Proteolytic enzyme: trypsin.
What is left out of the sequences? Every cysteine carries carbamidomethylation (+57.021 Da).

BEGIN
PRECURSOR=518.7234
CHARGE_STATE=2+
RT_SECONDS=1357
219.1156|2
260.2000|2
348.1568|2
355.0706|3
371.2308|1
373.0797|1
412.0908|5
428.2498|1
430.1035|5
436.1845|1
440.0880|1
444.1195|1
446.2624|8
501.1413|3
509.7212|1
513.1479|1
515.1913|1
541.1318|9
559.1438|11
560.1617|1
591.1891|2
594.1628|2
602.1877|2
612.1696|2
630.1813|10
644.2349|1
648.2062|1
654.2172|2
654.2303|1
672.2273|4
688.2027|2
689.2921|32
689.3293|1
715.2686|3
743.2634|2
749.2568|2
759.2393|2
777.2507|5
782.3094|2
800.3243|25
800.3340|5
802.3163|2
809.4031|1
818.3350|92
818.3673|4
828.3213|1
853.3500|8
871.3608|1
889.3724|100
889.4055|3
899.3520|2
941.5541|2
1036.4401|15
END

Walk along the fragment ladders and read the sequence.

Precursor m/z 518.7234 at 2+ works out to 1035.432 Da neutral mass.

y ladder from the C-terminus, baseline water + proton = 19.018:
y2 260.2000: +241.1822 = a gap (could be K + L/I, in either order)
y 446.2624: +186.0624 = a gap (could be W, or A + D, or E + G, in either order)
y 689.2921: +243.0297 = Y(+79.97)
y 818.3350: +129.0429 = E
y 889.3724: +71.0374 = A
Remaining mass between the last y ion and MH+: 147.07 = F

Start at 1.007 (a proton) and follow the b series from the N-terminus:
b2 219.1156: +218.1083 = a gap (could be A + F, in either order)
b3 348.1568: +129.0412 = E
b4 591.1891: +243.0323 = Y(+79.97)
b5 648.2062: +57.0171 = G
b6 777.2507: +129.0445 = E
MH+ - H2O - last b ion: 241.18 = a gap (could be K + L/I, in either order)

The steps fix FAEY[+79.9663]GE[241.1822 Da], where a mass stands for residues that they leave open.

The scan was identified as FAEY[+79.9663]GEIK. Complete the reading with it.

241.1822: IK, 241.179 by calculation
Total: 1035.431 Da calculated, 1035.432 Da from the precursor.

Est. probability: 99%
What each peak is: b2 at 219.1156, y2 at 260.2000, b3 at 348.1568, internal EY[+79.9663]-H2O at 355.0706, y3-H2O at 371.2308, internal EY[+79.9663] at 373.0797, internal EY[+79.9663]G-H2O at 412.0908, y4-H2O at 428.2498, internal EY[+79.9663]G at 430.1035, y7-H2O++ at 436.1845, internal AEY[+79.9663] at 444.1195, y4 at 446.2624, internal AEY[+79.9663]G at 501.1413, parent-H2O++ at 509.7212, internal EY[+79.9663]GE at 559.1438, b4 at 591.1891, b5 at 648.2062, y5 at 689.2921, a6 at 749.2568, b6-H2O at 759.2393, b6 at 777.2507, y6-H2O at 800.3243, y6 at 818.3350, y7-H2O at 871.3608, y7 at 889.3724, parent at 1036.4401